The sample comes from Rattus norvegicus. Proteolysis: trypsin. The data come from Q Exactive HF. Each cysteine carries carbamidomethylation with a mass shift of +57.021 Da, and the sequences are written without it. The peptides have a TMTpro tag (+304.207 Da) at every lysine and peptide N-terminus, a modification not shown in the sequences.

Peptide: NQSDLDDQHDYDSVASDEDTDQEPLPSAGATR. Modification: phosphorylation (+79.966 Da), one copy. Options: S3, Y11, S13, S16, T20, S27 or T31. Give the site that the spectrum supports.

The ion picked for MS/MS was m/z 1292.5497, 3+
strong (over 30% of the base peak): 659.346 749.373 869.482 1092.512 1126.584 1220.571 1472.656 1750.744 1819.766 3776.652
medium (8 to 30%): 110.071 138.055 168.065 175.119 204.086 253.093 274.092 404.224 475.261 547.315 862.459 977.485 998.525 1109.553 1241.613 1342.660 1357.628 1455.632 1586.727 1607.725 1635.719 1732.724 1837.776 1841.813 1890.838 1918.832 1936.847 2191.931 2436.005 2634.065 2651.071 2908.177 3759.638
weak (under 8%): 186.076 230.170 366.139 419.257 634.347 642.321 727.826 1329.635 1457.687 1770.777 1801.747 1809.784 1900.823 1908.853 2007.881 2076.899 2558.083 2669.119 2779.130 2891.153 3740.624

So it is S16: NQSDLDDQHDYDSVAS(ph)DEDTDQEPLPSAGATR. Modification at S16 explains b13 at 1837.776, b14 at 1936.847 and b15 at 2007.881; modification at S13 does not. Supporting ion data: y13 at 1342.660, y14 at 1457.687 and y15 at 1586.727. Fit: S16, not T20. S16, not Y11, is consistent with b11 at 1635.719, b12 at 1750.744 and b13 at 1837.776.

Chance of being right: 99%
Fragment matches:
869.482 y9
659.346 y7
1472.656 b10
1750.744 b12
1092.512 b7
1819.766 b13-H2O
1220.571 b8
749.373 b4
1126.584 y11
1918.832 b14-H2O
110.071 imm H
1837.776 b13
977.485 b6
1342.660 y13
1635.719 b11
1841.813 y18-H3PO4
1357.628 b9
998.525 y10
1109.553 y11-NH3
404.224 y4
1732.724 b12-H2O
1586.727 y15
2191.931 b17-H3PO4
862.459 b5
1936.847 b14
2436.005 b19-H3PO4
1241.613 y12
475.261 y5
253.093 internal-HD
1607.725 a11
1455.632 b10-NH3
547.315 b2
175.119 y1
1908.853 a14
727.826 b10-H2O 2+
419.257 b1
642.321 y7-NH3
1457.687 y14
2558.083 y24-H3PO4
1770.777 y17-H3PO4
634.347 b3
1329.635 a9
2007.881 b15
2076.899 b16-H3PO4
1809.784 a13